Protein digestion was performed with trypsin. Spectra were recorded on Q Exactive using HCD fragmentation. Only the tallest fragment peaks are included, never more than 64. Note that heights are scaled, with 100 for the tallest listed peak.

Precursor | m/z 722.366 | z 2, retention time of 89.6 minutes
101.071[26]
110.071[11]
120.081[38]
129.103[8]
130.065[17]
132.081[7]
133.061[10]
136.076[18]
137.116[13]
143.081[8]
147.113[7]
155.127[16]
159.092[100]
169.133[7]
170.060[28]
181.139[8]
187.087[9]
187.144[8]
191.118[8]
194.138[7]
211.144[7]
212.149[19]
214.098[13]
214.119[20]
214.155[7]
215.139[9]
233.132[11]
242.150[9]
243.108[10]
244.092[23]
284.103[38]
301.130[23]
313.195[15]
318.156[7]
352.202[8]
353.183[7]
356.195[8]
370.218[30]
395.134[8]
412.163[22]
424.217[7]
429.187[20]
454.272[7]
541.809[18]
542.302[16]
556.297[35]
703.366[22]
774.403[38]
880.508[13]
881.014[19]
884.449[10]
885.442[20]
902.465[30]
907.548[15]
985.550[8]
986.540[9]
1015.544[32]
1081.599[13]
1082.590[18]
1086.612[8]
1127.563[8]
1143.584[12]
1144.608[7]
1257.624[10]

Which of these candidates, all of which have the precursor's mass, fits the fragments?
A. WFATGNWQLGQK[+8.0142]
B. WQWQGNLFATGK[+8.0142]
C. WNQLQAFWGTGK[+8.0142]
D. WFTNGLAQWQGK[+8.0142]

Answer: C
Ion matches (b and y): 2 for A, 4 for B, 11 for C and 3 for D.

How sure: 99%
Assigned peaks: 101.071 imm Q, 120.081 imm F, 137.116 y1-H2O, 155.127 y1, 159.092 imm W, 194.138 y2-H2O, 212.149 y2, 214.155 int. QL-CO, 242.150 int. QL, 243.108 int. NQ, 284.103 b2-NH3, 301.130 b2, 313.195 y3, 356.195 int. NQL, 370.218 y4, 412.163 b3-NH3, 429.187 b3, 556.297 y5, 703.366 y6, 774.403 y7, 884.449 y8-H2O, 885.442 y8-NH3, 902.465 y8, 1015.544 y9